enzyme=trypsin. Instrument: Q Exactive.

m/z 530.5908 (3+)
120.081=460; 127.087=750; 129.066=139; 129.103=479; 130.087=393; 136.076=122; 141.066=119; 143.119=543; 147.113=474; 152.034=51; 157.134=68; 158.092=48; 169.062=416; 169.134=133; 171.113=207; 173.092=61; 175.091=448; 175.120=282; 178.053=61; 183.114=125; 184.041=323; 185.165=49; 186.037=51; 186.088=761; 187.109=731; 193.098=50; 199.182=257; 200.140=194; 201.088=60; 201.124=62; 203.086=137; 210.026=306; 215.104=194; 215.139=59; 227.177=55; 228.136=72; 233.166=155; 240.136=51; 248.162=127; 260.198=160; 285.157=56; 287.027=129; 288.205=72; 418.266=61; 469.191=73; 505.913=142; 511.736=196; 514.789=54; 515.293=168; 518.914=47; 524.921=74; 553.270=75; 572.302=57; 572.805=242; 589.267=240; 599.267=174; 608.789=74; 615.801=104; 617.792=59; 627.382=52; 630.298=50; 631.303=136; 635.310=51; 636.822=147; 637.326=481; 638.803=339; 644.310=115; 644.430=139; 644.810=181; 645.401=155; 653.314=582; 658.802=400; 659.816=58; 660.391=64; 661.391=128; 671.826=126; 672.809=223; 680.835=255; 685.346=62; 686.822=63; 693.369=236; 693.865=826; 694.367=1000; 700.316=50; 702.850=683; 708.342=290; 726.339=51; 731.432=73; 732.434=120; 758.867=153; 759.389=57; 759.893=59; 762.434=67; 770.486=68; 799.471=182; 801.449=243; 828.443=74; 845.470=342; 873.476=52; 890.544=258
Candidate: unknown